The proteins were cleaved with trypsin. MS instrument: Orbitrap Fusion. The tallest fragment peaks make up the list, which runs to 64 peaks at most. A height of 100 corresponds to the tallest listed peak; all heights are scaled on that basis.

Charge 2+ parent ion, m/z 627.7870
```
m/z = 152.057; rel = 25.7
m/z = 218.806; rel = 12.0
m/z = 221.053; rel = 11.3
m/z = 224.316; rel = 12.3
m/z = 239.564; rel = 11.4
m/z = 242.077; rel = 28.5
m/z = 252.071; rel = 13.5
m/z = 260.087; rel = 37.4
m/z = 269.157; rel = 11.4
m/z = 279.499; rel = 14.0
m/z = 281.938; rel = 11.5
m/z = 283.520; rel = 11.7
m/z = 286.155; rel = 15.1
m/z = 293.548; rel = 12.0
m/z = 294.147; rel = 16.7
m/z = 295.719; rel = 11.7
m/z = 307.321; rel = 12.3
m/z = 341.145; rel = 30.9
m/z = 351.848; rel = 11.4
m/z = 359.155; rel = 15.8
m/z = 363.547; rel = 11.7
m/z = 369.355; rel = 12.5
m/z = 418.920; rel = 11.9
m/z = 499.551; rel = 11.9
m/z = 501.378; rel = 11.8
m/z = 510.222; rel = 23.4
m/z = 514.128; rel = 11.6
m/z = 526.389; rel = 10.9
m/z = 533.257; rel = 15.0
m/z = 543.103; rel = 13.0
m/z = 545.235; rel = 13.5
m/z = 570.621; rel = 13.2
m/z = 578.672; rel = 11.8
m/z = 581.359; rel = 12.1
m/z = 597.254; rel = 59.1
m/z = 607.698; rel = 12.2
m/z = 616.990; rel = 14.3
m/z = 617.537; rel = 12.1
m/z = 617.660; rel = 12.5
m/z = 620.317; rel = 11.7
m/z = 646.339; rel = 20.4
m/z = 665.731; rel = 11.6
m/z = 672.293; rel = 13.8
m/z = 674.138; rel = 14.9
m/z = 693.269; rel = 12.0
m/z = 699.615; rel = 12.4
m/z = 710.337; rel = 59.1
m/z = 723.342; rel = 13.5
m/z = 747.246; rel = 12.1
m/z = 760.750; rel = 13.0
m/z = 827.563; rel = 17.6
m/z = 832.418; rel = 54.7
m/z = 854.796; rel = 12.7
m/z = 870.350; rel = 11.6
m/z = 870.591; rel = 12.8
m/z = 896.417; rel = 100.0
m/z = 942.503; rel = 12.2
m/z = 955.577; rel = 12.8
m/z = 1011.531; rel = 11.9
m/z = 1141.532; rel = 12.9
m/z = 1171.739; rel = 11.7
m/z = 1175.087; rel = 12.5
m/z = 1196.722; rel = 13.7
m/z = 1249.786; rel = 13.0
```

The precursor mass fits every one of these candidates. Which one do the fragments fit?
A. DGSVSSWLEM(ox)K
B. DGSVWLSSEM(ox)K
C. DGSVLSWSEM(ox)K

Chosen: B (DGSVWLSSEM(ox)K).

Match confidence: 99%
Peaks accounted for: b3-18 = 242.077; b3 = 260.087; y2 = 294.147; b4-18 = 341.145; b4 = 359.155; y4 = 510.222; y5-64 = 533.257; b5 = 545.235; y5 = 597.254; y6-64 = 646.339; y6 = 710.337; y7-64 = 832.418; y7 = 896.417